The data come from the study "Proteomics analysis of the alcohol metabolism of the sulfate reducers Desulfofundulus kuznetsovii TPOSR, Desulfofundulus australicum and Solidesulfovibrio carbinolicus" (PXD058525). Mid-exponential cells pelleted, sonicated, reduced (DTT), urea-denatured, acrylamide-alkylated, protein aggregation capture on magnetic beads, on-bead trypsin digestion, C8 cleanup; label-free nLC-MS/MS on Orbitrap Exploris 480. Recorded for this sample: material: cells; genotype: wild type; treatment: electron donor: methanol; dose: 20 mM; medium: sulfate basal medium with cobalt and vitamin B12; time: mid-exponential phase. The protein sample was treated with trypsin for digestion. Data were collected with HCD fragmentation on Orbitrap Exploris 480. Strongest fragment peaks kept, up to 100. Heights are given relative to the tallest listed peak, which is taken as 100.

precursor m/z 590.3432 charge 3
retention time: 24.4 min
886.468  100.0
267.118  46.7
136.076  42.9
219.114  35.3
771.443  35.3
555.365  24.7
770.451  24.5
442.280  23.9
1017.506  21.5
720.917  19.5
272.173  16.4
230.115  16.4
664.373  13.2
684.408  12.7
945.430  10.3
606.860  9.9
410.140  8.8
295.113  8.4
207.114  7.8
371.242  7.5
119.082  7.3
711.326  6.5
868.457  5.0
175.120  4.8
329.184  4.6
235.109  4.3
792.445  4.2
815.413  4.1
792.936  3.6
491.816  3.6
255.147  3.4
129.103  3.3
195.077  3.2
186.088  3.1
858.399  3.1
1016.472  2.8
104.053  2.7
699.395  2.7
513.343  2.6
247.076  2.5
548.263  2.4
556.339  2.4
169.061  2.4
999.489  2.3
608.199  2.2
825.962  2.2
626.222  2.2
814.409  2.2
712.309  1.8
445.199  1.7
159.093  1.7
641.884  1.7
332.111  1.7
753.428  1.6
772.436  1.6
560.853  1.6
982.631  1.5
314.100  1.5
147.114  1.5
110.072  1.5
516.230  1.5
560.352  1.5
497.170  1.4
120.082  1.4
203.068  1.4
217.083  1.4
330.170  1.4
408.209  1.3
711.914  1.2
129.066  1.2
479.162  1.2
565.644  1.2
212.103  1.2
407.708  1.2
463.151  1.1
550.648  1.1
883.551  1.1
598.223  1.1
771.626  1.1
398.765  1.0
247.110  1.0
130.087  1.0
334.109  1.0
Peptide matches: {"TQVIDTEVSPGVIVRR": "90%"}
Modified residues: none
Elemental formula: C76H133N23O25
Monoisotopic mass: 1767.9843 Da
Precursor mass error: +13.3 ppm
Explained intensity: 21%
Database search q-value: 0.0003
Order not shown by the fragments: T1-Q2, P10-R15
Identified fragments:
175.120,y(1)
212.103,b(2)-H2O
230.115,b(2)
329.184,b(3)
330.170,internal-IDT
398.765,y(7)²⁺
442.280,y(8)²⁺
491.816,y(9)²⁺
556.339,y(10)²⁺
606.860,y(11)²⁺
664.373,y(12)²⁺
711.914,y(13)-H2O²⁺
720.917,y(13)²⁺
770.451,y(14)²⁺
825.962,y(15)-NH3²⁺
883.551,y(8)
Likely co-fragmented peptide: YMDSEIAVPR/2 at m/z 590.79, with y(2) 272.173, b(2) 295.113, y(3) 371.242, b(3) 410.140, b(4) 497.170, y(5) 555.365, y(6) 684.408, y(7) 771.443, y(8) 886.468, y(9) 1017.506